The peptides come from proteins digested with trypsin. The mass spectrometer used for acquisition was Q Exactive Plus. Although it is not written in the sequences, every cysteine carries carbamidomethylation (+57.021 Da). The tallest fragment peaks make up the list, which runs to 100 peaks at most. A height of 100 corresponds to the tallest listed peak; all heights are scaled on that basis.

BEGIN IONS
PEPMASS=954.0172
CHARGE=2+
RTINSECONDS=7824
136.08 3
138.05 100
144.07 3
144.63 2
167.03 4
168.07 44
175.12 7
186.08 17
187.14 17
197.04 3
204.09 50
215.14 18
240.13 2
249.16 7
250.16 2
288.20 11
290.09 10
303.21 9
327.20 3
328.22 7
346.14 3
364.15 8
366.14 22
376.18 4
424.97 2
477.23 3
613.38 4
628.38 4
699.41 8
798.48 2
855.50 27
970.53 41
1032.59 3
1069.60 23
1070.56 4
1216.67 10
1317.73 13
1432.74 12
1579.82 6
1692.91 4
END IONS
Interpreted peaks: 175.12 y1 | 303.21 y2 | 628.38 y5 | 699.41 y6 | 798.48 y7 | 855.50 y8 | 970.53 y9 | 1069.60 y10 | 1216.67 y11 | 1317.73 y12 | 1432.74 y13 | 1579.82 y14 | 1692.91 y15 | 215.14 b2 | 328.22 b3 | 187.14 a2 | 346.14 int(FDT-H2O) | 364.15 int(FDT) | 376.18 int(LFD) | 477.23 int(LFDT)
Top candidate: TILFDTFVN[Deamidated]GVAPVEKR
Posterior probability: 0.99
Elemental formula: C88H139N21O26; Precursor error: -0.1 ppm; Bonds covered: 13 of 16; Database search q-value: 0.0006; Neutral mass: 1906.020 Da; Stretches of unproven order: T1-I2, P13-E15